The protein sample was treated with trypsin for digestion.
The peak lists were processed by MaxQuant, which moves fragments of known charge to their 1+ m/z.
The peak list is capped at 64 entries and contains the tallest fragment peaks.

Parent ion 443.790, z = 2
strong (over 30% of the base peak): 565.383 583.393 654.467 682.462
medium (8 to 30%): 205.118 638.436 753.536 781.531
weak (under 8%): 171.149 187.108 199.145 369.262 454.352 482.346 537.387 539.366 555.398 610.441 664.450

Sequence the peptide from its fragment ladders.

A neutral mass of 885.565 Da follows from the precursor at m/z 443.790 with charge 2+.

b ions read from the N-terminal end; the starting point is a proton (1.007):
b(n) 369.262: +368.255 = residues not identified by this step
b(n) 482.346: +113.084 = L/I
b(n) 583.393: +101.047 = T
b(n) 682.462: +99.069 = V
b(n) 781.531: +99.069 = V
The whole peptide (MH+ - H2O) lies 87.03 above the last b ion, matching S

Partial sequence: [368.255 Da]LTVVS. L is written for L/I.

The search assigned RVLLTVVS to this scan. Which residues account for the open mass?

368.255 Da is RVL, whose residues add up to 368.254.
Whole peptide: calculated 885.565 Da, measured 885.565.

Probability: 0.99
Annotation:
205.118,y2
369.262,b3
482.346,b4
583.393,b5
682.462,b6
781.531,b7
187.108,y2-18
565.383,b5-18
664.450,b6-18
454.352,a4
555.398,a5
654.467,a6
753.536,a7
171.149,internal VV-28
199.145,internal VV